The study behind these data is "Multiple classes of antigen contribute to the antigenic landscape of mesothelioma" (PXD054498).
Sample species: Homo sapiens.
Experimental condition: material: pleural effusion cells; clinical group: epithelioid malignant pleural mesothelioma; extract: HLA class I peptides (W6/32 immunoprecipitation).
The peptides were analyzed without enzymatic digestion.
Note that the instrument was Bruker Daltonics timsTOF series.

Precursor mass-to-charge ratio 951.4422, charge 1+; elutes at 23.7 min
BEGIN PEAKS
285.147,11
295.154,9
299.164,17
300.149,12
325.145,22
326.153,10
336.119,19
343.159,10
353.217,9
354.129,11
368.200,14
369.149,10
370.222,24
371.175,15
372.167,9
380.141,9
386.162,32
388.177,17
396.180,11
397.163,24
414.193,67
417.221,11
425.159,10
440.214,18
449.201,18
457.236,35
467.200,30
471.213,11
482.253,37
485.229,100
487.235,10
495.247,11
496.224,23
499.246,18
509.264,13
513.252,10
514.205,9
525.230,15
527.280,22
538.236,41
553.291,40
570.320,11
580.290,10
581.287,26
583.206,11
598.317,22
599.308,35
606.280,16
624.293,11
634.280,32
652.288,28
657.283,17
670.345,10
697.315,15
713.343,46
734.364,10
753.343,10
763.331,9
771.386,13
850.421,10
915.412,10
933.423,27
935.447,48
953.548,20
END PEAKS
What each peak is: y3 (354.129); y4 (467.200); y5 (538.236); y6 (652.288); b3 (300.149); b4 (414.193); b5 (485.229); b6 (598.317); b7 (713.343); y3-H2O (336.119); y4-H2O (449.201); y6-H2O (634.280); y7-NH3 (734.364); b4-H2O (396.180); b4-NH3 (397.163); b6-H2O (580.290); b6-NH3 (581.287); b8-NH3 (753.343); a5 (457.236); a6 (570.320); prec-H2O (933.423); int. VNA (285.147); int. NAL (299.164); int. EVN-H2O (325.145); int. EVN (343.159); int. EVN-H2O+i (326.153)
ID: AEVNALDGY (prob. 99%)
PTMs: none; Mass error: +0.4 ppm; Bonds covered: 5 of 8; Protein: Ankyrin repeat and SOCS box protein 8 (ASB8, Q9H765); Protein positions: 77-85; Protein's organism: Homo sapiens